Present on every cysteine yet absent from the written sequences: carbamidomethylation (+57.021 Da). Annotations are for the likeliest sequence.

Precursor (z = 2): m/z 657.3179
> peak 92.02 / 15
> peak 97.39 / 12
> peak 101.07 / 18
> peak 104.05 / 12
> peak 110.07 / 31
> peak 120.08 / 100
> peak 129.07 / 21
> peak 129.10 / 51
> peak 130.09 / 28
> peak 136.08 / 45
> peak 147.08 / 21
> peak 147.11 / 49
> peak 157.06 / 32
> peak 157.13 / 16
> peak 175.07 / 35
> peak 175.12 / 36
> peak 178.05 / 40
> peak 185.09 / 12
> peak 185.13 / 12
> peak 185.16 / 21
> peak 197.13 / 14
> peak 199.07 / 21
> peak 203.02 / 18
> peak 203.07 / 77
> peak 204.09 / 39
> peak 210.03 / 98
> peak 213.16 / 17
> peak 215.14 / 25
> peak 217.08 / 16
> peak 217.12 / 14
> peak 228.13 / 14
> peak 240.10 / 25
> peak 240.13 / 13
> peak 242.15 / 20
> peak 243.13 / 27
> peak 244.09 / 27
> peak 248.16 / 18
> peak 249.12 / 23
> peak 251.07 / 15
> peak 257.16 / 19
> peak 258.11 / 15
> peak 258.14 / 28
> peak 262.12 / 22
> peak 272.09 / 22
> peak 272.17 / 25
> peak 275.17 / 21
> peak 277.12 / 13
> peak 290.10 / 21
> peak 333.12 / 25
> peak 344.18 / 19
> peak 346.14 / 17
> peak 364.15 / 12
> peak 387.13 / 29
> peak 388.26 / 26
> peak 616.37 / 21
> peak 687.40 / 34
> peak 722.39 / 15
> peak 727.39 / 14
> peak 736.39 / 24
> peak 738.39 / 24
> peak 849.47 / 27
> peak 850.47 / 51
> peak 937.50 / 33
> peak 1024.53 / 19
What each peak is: 147.11 = y1+ +K; 275.17 = y2+ +Q; 388.26 = y3+ +I; 616.37 = y5+ +DI; 687.40 = y6+ +A; 850.47 = y7+ +Y; 937.50 = y8+ +S; 1024.53 = y9+ +S; 203.07 = b2+ +SD; 290.10 = b3+ +S; 129.10 = y1-H2O+; 130.09 = y1-NH3+; 257.16 = y2-H2O+; 258.14 = y2-NH3+; 272.09 = b3-H2O+; 175.07 = a2+; 101.07 = Imm-Q; 136.08 = Imm-Y
Likeliest peptide: SDSSSYADIIQK, 99%
Formula: C55H88N14O23; Monoisotopic mass: 1312.6147 Da; Mass error: +5.0 ppm; Share of listed intensity explained: 35%; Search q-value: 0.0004; From protein: RRM domain-containing protein (PLOB_00019558, A0ABN8NKH5); Position in protein: 160-171; Taxon: Porites lobata; Neutral mass: 1312.621 Da; Order not fixed by the main ion series: S1-D2, D8-I9

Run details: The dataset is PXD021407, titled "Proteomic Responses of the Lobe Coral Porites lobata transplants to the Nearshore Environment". The origin of the sample is Porites lobata. Digested with trypsin. Instrument used: Q Exactive. Fragmentation used: HCD.